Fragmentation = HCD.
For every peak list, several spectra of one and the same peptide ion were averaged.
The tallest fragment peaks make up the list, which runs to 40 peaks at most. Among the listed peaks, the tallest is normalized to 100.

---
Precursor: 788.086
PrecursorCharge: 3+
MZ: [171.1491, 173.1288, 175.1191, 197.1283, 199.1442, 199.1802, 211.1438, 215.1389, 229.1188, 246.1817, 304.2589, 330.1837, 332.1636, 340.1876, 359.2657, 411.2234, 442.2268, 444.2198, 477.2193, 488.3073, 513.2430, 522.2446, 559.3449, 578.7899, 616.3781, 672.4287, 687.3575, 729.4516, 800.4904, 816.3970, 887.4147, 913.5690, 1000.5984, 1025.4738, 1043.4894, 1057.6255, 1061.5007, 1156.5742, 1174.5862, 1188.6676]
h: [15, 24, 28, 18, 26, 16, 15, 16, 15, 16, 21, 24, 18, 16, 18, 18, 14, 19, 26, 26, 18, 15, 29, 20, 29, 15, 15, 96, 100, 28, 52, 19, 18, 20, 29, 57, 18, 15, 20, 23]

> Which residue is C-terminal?
Lysine, i.e. K.

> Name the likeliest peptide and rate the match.
VVMM[Oxidation]PLEASSLMGSIAGIAELVK
Chance of being right: 0.90
Runners-up: VVM[Oxidation]MPLEASSLMGSIAGIAELVK, probability 0.10
These differ only in where the modification sits.

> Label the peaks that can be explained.
a2 171.1491, b2 199.1442, internal PL 211.1438, y2 246.1817, b3 330.1837, internal SLM 332.1636, internal PLE 340.1876, y3 359.2657, internal PLEA 411.2234, b4 477.2193, y4 488.3073, y5 559.3449, y6 672.4287, b6 687.3575, y7 729.4516, y8 800.4904, b7 816.3970, y9 913.5690, y10 1000.5984, b10-18 1043.4894, y11 1057.6255, b10 1061.5007, b11-18 1156.5742, b11 1174.5862, y12 1188.6676

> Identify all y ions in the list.
y2, y3, y4, y5, y6, y7, y8, y9, y10, y11 and y12.